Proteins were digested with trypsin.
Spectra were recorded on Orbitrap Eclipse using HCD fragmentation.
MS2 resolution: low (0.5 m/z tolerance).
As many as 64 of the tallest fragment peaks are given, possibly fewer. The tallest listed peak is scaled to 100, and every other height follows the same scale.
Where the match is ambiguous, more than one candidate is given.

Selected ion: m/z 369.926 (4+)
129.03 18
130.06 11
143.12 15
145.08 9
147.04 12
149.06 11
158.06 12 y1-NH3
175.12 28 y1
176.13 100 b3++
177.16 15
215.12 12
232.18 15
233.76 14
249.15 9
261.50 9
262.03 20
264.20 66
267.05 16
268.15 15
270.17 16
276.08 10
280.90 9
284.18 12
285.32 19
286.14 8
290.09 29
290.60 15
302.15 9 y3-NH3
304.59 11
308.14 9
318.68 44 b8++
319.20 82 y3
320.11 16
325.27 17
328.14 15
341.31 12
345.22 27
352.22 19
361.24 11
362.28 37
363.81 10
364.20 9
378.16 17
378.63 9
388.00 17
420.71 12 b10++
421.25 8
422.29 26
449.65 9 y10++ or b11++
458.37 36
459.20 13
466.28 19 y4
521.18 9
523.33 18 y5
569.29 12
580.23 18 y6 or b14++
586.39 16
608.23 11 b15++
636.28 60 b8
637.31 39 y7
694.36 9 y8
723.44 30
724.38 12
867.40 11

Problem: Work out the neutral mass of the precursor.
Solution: The neutral mass is 1475.675 Da, from (m/z − 1.00728) × 4.

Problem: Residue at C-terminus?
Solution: R, that is, arginine.

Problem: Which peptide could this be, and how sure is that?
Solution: RHGGGGGGFGGGGFGSR
Reliability: very high
Other possibilities: n/a

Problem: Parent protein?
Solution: Keratin, type II cytoskeletal 2 epidermal (KRT2, P35908), residues 45 to 61.

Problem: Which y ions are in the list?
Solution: y1, y3, y4, y5, y7 and y8.

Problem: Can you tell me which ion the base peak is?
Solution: m/z 176.13 is assigned as b3++, that is, the first 3 residues (RHG), charge 2+.